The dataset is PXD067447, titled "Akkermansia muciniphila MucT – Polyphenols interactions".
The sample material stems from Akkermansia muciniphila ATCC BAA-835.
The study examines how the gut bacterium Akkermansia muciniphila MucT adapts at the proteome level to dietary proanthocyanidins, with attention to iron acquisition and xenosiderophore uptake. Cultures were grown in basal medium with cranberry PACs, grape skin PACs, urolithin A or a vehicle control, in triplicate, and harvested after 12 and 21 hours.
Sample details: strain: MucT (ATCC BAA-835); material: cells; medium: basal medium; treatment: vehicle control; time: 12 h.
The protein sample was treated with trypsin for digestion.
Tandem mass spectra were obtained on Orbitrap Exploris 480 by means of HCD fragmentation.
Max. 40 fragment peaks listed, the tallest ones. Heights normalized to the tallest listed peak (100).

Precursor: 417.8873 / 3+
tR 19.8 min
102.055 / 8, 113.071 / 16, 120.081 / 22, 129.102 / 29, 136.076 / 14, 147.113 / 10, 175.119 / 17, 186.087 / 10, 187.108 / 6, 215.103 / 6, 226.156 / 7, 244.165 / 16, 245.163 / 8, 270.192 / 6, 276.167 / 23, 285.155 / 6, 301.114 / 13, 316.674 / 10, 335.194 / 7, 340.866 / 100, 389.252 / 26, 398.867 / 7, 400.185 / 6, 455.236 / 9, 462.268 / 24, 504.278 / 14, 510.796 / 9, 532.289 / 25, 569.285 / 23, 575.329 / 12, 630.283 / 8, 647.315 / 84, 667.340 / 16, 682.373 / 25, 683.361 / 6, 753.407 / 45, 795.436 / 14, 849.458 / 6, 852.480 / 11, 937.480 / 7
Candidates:
1. VDANVALYCKR	confident
Chemical formula: C54H90N16O16S
Calculated monoisotopic mass: 1250.6441 Da
Precursor error: -3.2 ppm
Share of listed intensity explained: 24%
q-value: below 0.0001
Observed mass: 1250.640 Da
Ion assignments: y1 175.119; y4 569.285; y5 682.373; y6 753.407; y7 852.480; b2 215.103; b4 400.185; a2 187.108; ANV internal 285.155; DAN internal 301.114; Y immonium 136.076
Likely co-fragmented peptide: RLFDDPKKYDLTR/4 at m/z 417.48, with b2 270.192; y2 276.167; y3 389.252; y4 504.278; b4 532.289; b5 647.315; y5 667.340; y6 795.436